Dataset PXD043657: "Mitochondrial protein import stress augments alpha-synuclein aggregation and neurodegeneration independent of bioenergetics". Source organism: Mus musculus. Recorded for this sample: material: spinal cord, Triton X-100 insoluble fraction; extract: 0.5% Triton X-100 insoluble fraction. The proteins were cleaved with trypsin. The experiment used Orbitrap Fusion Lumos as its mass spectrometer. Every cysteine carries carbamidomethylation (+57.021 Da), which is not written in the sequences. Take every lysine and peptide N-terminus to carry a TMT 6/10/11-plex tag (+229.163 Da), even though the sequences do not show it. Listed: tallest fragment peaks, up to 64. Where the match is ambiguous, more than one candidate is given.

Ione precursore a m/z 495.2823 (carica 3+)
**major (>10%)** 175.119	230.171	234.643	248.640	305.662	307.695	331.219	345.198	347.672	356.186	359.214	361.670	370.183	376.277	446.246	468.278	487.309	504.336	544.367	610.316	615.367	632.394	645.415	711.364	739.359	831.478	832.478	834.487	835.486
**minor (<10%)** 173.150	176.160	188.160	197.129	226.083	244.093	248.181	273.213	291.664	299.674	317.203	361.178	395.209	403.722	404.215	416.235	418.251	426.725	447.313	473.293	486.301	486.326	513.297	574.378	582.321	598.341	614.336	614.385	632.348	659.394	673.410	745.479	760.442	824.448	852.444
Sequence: EHNELQQK (confidence 99%)
Mods: only the fixed ones
Mass error: +3.7 ppm
Share of listed intensity explained: 64%
Backbone bonds with an ion: 7 of 7
Source protein: Disheveled-associated activator of morphogenesis 1 (Daam1, Q8BPM0)
Location: 458-465
Order taken from the database: none
Explained peaks: 305.662 [b(3)++], 230.171 [whole tag], 376.277 [y(1)], 370.183 [b(4)++], 359.214 [b(1)], 504.336 [y(2)], 248.640 [b(2)++], 615.367 [y(3)-NH3], 632.394 [y(3)], 487.309 [y(2)-NH3], 610.316 [b(3)], 739.359 [b(4)], 361.670 [b(4)-NH3++], 468.278 [a(2)], 331.219 [a(1)], 711.364 [a(4)], 745.479 [y(4)], 226.083 [NE-H2O internal], 614.385 [y(3)-H2O], 852.444 [b(5)], 582.321 [a(3)], 244.093 [NE internal], 486.326 [y(2)-H2O], 824.448 [a(5)], 426.725 [b(5)++], 361.178 [b(4)-H2O++]